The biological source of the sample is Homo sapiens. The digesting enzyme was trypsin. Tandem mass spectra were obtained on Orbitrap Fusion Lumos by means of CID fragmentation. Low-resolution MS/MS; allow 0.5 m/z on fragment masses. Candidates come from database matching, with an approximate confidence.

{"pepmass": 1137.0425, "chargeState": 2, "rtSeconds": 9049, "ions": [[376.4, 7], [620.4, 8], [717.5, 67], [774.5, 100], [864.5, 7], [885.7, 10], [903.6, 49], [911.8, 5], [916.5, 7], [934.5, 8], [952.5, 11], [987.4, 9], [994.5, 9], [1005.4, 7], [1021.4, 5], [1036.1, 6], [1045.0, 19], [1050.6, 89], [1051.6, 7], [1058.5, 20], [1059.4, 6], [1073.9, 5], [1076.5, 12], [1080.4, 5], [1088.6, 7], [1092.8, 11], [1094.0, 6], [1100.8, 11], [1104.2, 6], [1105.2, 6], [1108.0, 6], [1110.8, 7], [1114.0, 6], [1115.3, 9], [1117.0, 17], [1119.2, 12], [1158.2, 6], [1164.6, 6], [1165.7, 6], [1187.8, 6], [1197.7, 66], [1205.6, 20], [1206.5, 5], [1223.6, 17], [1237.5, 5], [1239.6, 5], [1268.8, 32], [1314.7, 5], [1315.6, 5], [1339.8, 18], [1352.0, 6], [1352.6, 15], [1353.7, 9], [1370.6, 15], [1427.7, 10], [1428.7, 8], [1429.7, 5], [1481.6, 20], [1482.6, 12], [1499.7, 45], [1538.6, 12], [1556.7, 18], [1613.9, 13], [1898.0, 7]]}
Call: LATGSDDNC(+57.02)AAFFEGPPFK(+229.16) [near certain]
Mods: carbamidomethylation on C9 and a TMT 6/10/11-plex tag on K19 | Formula: C99[13C]4H150N23[15N]O32S | Matched intensity: 76% | Cleavages seen: 12 of 18 | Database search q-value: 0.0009 | Species: Homo sapiens | Measured neutral mass: 2272.070 Da
Interpreted peaks:
376.4 → y1
620.4 → y3
717.5 → y4
774.5 → y5
903.6 → y6
916.5 → b9-H2O
934.5 → b9
987.4 → b10-H2O
994.5 → y16++
1005.4 → b10
1036.1 → y17-H2O++
1045.0 → y17++
1050.6 → y7
1051.6 → y7 iso1
1058.5 → b11-H2O
1076.5 → b11
1197.7 → y8
1205.6 → b12-H2O
1223.6 → b12
1268.8 → y9
1339.8 → y10
1352.6 → b13-H2O
1353.7 → b13-H2O iso1
1370.6 → b13
1481.6 → b14-H2O
1482.6 → b14-H2O iso1
1499.7 → b14 or y11
1538.6 → b15-H2O
1556.7 → b15
1613.9 → y12
1898.0 → b18